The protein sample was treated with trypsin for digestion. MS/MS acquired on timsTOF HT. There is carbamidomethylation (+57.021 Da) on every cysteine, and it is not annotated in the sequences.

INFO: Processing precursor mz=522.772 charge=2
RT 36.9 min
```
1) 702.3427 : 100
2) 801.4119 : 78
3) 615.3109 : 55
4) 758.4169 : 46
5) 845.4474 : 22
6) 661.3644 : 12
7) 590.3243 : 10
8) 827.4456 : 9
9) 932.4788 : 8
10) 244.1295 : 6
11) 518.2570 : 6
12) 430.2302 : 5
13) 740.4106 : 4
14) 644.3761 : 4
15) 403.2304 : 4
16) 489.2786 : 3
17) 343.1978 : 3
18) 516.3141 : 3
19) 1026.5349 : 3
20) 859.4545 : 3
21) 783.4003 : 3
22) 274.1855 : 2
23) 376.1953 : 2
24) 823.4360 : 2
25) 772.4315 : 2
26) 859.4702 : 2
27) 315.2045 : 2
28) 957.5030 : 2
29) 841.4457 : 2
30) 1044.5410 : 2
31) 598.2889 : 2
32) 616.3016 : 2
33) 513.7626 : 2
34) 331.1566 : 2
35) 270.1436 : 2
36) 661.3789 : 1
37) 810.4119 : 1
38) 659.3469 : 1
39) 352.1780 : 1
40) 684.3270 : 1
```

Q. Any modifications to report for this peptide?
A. None to report.

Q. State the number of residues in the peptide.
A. 10 residues.

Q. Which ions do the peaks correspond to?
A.
y2	274.19
y3	403.23
y4	518.26
y5	615.31
y6	702.34
y7	801.41
y9	957.50
b3	244.13
b4	343.20
b5	430.23
y5-NH3	598.29
y6-H2O	684.33
y7-H2O	783.40
a4	315.20
parent-H2O²⁺	513.76

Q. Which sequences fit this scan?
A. SGVVSPDEVR
Est. probability: 0.99
Runners-up: none

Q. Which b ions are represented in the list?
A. b3, b4 and b5.

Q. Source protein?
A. Uncharacterized protein (A0A6M4B9T0, Pseudomonas phage), residues 464 to 473.

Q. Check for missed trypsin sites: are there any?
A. No.